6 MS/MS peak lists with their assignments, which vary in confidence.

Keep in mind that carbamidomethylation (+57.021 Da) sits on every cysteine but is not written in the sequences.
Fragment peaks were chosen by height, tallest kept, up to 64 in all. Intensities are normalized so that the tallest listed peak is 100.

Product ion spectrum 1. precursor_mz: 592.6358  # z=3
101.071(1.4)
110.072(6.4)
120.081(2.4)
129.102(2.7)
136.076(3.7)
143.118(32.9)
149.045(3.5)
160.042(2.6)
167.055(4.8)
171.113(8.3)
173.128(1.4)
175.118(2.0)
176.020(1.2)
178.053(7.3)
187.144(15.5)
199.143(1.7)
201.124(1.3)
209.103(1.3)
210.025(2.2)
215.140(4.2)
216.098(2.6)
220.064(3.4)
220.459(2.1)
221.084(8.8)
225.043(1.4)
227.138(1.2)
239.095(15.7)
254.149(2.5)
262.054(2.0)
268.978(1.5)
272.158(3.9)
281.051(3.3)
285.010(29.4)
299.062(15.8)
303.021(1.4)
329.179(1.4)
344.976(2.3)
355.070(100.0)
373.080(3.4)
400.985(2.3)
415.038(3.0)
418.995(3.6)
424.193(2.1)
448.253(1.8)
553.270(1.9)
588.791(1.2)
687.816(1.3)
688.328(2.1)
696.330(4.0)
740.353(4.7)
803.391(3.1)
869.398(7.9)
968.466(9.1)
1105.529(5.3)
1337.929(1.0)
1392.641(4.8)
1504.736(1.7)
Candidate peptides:
* GITINTSHVEYD[Methyl]SAVR	less likely
* GITINTSHVE[Methyl]YDSAVR	less likely
Matched peaks (first sequence): a2 = 143.118 | b2 = 171.113 | immonium H = 110.072 | y12^2 = 696.330 | b3 = 272.158 | immonium Y = 136.076 | y14^2 = 803.391 | b3-18 = 254.149 | y1 = 175.118 | y13 = 1504.736 | y12-17^2 = 687.816 | y10^2 = 588.791

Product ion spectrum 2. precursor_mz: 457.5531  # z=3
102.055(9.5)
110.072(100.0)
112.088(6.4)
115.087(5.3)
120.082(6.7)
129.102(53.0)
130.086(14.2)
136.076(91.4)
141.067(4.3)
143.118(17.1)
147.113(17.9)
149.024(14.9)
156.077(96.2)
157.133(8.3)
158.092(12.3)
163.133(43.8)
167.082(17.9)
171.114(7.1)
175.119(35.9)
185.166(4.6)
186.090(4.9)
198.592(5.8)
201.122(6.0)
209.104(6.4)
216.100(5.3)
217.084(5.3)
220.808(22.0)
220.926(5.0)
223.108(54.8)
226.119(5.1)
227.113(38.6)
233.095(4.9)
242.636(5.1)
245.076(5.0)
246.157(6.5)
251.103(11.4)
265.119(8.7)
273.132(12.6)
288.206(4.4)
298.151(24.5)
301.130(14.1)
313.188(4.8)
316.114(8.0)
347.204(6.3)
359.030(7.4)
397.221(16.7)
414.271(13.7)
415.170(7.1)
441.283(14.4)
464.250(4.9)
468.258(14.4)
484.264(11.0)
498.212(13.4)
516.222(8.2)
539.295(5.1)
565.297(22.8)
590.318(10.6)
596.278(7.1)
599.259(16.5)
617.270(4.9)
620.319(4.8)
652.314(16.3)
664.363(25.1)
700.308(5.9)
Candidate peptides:
* HYGGTTTNAAVAAH	almost certain
Matched peaks: immonium H = 110.072 | y1 = 156.077 | immonium Y = 136.076 | y2 = 227.113 | y3 = 298.151 | internal AV-28 = 143.118 | y4 = 397.221 | b6-18 = 599.259 | y5 = 468.258 | b2 = 301.130 | b5-18 = 498.212 | a2 = 273.132 | internal NA-28 = 158.092 | b5 = 516.222 | b4 = 415.170 | internal AV = 171.114 | y2-18 = 209.104 | b7-18 = 700.308 | internal TN = 216.100 | y6 = 539.295 | b6 = 617.270 | internal NA = 186.090 | internal AAVA = 313.188

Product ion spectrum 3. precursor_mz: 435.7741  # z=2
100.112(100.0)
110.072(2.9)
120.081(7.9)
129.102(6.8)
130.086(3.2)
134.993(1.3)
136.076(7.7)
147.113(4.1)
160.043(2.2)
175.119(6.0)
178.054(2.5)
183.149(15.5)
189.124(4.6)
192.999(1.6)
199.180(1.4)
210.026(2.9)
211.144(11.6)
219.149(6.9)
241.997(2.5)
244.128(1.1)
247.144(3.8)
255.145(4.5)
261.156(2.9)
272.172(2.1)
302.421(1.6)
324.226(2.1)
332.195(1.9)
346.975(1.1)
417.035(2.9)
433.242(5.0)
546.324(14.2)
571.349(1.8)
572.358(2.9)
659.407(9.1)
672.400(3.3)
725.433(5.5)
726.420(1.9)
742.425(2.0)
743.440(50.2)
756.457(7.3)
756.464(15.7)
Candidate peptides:
* IPLLTANK via the M+1 peak	highly likely
Matched peaks: y7 = 756.464 | a2 = 183.149 | y5 = 546.324 | b2 = 211.144 | y6 = 659.407 | y1-18 = 129.102 | y4 = 433.242 | y1 = 147.113 | y1-17 = 130.086 | y2 = 261.156 | b3 = 324.226 | y3 = 332.195 | y2-17 = 244.128

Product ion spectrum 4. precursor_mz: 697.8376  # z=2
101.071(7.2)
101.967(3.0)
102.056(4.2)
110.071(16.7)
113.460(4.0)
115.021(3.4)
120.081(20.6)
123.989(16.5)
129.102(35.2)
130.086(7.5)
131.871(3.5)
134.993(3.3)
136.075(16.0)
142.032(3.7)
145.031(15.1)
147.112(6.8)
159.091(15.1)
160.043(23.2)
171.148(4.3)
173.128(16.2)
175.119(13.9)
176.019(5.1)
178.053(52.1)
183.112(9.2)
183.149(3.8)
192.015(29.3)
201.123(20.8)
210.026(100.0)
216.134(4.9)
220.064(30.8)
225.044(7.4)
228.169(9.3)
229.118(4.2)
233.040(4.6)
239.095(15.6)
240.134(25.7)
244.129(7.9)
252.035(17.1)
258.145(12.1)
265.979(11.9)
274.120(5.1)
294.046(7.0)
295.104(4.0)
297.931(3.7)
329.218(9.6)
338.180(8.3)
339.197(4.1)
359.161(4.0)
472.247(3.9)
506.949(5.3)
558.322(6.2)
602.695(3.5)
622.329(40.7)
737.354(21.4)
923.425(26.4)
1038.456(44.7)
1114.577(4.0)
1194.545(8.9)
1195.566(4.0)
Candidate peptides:
* LSGVDWN[Deamidated]GQVYR	almost certain
Matched peaks: y8 = 1038.456 | y5 = 622.329 | y7 = 923.425 | b3-18 = 240.134 | y6 = 737.354 | b2 = 201.123 | a2 = 173.128 | immonium Y = 136.075 | immonium W = 159.091 | y1 = 175.119 | b3 = 258.145 | b2-18 = 183.112 | y10 = 1194.545 | y2 = 338.180 | internal SGV = 244.129 | immonium Q = 101.071 | b4-18 = 339.197 | b5 = 472.247

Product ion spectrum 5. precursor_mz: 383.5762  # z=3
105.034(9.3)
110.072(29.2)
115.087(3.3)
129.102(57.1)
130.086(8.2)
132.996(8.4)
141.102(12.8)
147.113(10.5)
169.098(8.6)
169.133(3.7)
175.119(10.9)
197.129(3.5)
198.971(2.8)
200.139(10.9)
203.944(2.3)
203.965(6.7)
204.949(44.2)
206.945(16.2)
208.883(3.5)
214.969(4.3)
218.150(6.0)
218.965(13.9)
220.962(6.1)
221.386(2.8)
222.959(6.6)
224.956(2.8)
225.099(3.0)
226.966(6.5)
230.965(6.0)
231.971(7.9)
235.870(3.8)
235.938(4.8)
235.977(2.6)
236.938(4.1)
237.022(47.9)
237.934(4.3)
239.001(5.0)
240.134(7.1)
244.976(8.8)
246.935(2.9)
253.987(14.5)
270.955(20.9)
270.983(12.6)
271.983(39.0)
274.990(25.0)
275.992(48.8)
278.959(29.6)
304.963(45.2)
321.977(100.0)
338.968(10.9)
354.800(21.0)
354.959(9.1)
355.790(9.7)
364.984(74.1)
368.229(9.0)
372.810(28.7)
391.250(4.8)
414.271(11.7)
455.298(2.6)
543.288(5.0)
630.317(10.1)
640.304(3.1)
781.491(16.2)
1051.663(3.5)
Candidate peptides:
* PAAKPVAKPAAK	less likely
* PAAKPAAKPVAK	less likely
* PAAKPAVKPAAK	less likely
Matched peaks (first sequence): y1-18 = 129.102 | y8 = 781.491 | a2 = 141.102 | y2-18 = 200.139 | y1 = 147.113 | b4 = 368.229 | b2 = 169.098 | y1-17 = 130.086 | b3 = 240.134 | y2 = 218.150 | y8^2 = 391.250 | y11 = 1051.663 | y9^2 = 455.298

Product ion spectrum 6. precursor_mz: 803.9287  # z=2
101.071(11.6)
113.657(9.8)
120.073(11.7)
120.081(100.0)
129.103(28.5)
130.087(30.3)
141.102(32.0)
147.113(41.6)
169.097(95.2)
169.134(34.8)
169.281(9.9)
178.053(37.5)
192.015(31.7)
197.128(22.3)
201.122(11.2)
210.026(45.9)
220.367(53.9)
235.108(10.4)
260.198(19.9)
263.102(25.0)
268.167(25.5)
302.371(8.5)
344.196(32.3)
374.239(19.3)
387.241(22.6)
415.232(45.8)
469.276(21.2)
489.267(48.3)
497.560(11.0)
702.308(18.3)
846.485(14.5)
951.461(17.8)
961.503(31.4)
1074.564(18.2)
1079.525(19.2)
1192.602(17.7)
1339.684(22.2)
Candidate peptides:
* APVFIQSFEVN[Deamidated]NLK	highly likely
* APVFIQSFEVNN[Deamidated]LK	less likely
Matched peaks (first sequence): immonium F = 120.081 | b2 = 169.097 | y4 = 489.267 | b4 = 415.232 | y1 = 147.113 | internal PV-28 = 169.134 | internal PVF = 344.196 | a2 = 141.102 | y1-17 = 130.087 | y1-18 = 129.103 | b3 = 268.167 | a4 = 387.241 | internal PV = 197.128 | y11 = 1339.684 | y2 = 260.198 | y3 = 374.239 | y9 = 1079.525 | y8 = 951.461 | y10 = 1192.602 | immonium Q = 101.071 | internal SF = 235.108

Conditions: Proteins were cut into peptides with trypsin. Instrument = Orbitrap Fusion. Peaks come from MaxQuant's processed lists, in which most multiply charged fragments are given as 1+.